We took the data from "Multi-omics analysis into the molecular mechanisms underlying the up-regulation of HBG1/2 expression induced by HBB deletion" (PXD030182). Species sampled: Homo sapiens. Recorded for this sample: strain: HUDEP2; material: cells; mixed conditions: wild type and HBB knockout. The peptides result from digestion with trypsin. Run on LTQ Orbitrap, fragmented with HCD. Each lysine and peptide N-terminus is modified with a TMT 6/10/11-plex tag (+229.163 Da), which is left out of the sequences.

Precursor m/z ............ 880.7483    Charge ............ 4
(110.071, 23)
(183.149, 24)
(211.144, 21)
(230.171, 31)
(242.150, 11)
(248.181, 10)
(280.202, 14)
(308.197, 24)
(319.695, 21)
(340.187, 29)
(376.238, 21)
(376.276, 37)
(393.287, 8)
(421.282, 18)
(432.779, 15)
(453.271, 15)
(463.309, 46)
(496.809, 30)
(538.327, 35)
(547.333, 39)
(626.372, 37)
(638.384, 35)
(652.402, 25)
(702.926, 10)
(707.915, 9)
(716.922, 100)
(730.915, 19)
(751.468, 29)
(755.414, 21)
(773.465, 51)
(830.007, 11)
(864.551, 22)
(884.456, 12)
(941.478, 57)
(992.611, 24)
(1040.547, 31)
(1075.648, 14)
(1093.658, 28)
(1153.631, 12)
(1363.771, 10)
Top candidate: ALSHILQTPIEIIQADSPPIIVGEEYSK
Probability: 99%
Modified residues: only the fixed ones; Elemental formula: C155[13C]8H265N35[15N]2O48; Matched intensity: 96%; Cleavages seen: 19 of 27; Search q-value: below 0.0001; Protein match: Deubiquitinase OTUD6B (OTUD6B, Q8N6M0); Position in protein: 233-260
Peak labels: 110.071 Imm-H | 183.149 int PI-CO | 211.144 int PI | 230.171 intact tag | 242.150 int LQ | 308.197 int PPI | 319.695 b4++ | 340.187 int PIE | 376.238 b5++ | 376.276 y1 | 421.282 int PPII | 432.779 b6++ | 453.271 int PIEI | 463.309 y2 | 496.809 b7++ | 538.327 b8-H2O++ | 547.333 b8++ | 626.372 y3 | 638.384 b4 | 652.402 b10++ | 707.915 b11-H2O++ | 716.922 b11++ | 730.915 y11++ | 751.468 b5 | 755.414 y4 | 773.465 b12++ | 830.007 b13++ | 864.551 b6 | 884.456 y5 | 941.478 y6 | 992.611 b7 | 1040.547 y7 | 1075.648 b8-H2O | 1093.658 b8 | 1153.631 y8 | 1363.771 y10